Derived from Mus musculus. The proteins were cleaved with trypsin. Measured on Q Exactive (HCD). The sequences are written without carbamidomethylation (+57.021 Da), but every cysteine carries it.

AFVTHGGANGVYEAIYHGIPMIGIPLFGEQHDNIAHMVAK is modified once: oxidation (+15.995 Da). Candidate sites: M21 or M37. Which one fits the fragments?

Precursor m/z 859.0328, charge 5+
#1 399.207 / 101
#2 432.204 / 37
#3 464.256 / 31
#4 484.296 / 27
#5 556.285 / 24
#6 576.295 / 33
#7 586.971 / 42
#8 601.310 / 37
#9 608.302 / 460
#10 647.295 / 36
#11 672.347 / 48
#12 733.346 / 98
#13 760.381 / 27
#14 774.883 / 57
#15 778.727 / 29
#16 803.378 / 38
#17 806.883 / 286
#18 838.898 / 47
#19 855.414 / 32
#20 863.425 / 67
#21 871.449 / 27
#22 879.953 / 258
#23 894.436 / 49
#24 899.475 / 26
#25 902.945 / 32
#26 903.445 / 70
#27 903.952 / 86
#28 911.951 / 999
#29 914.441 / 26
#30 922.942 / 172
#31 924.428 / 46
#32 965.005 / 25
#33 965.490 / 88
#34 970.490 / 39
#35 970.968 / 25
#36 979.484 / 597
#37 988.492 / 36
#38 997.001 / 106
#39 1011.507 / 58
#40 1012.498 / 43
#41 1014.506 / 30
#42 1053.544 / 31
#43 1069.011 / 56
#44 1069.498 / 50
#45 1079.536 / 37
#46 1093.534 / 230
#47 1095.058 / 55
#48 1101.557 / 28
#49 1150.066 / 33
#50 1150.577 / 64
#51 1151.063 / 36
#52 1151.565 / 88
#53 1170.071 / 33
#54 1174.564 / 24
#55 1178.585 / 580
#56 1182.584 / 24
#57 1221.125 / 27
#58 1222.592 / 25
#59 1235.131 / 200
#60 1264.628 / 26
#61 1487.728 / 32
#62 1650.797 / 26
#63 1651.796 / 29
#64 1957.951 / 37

Result: site M37, AFVTHGGANGVYEAIYHGIPMIGIPLFGEQHDNIAHM(ox)VAK. The ions y16³⁺ at 608.302, y16²⁺ at 911.951 and b23²⁺ at 1178.585 fit M37 and not M21.

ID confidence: very high, 99%
Fragment annotation: 911.951 (y16²⁺) | 979.484 (b19²⁺) | 1178.585 (b23²⁺) | 608.302 (y16³⁺) | 806.883 (y14²⁺) | 879.953 (y16-CH4SO²⁺) | 1093.534 (b21²⁺) | 1235.131 (b24²⁺) | 922.942 (b18²⁺) | 997.001 (y18²⁺) | 399.207 (internal GIPM) | 733.346 (y13²⁺) | 1151.565 (y10) | 903.952 (y16-NH3²⁺ 13C) | 903.445 (y16-NH3²⁺) | 863.425 (y15²⁺) | 1150.577 (b22²⁺ 13C) | 1011.507 (b11) | 774.883 (y14-CH4SO²⁺) | 894.436 (b17²⁺) | 672.347 (y6) | 970.490 (b19-H2O²⁺) | 601.310 (y5) | 1957.951 (b19) | 988.492 (y18-NH3²⁺) | 1150.066 (b22²⁺) | 1170.071 (b23-NH3²⁺) | 902.945 (y16-H2O²⁺) | 855.414 (b9) | 1487.728 (b15) | 1053.544 (y19²⁺) | 464.256 (y4) | 1014.506 (y9) | 1651.796 (b16 13C) | 778.727 (y21³⁺) | 914.441 (b18-NH3²⁺) | 899.475 (y8) | 1650.797 (b16) | 970.968 (b19-NH3²⁺) | 965.005 (y18-CH4SO²⁺) | 1174.564 (b12) | 556.285 (b5)